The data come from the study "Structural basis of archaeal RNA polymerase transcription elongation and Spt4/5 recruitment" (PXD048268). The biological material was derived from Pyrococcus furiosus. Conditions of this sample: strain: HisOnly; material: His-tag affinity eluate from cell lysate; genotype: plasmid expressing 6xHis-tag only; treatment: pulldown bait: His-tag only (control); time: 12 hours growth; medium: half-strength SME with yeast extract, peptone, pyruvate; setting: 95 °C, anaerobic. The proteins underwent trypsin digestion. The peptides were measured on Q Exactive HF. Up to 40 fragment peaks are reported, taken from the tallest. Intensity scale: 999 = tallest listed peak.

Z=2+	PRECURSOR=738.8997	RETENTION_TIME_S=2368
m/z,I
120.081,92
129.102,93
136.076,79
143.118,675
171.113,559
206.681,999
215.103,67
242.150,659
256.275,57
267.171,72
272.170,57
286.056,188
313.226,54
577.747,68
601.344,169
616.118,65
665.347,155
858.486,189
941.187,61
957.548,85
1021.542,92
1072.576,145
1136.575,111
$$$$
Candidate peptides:
#1 GIAVDVEKVFM[+15.9949]PR: 99%
Formula: C66H109N17O19S
Precursor mass error: +2.8 ppm
Explained intensity: 64%
Protein match: Probable tRNA pseudouridine synthase B (truB, Q7LWY0)
Residues whose order the peaks leave open: G1-I2, V6-K8, V9-M11, P12-R13
Annotated peaks: 272.170: y2, 665.347: y5, 1021.542: y8, 1136.575: y9, 171.113: b2, 242.150: b3, 601.344: y5-CH4SO, 858.486: y7-CH4SO, 957.548: y8-CH4SO, 1072.576: y9-CH4SO, 143.118: a2, 215.103: int VD, 120.081: immonium F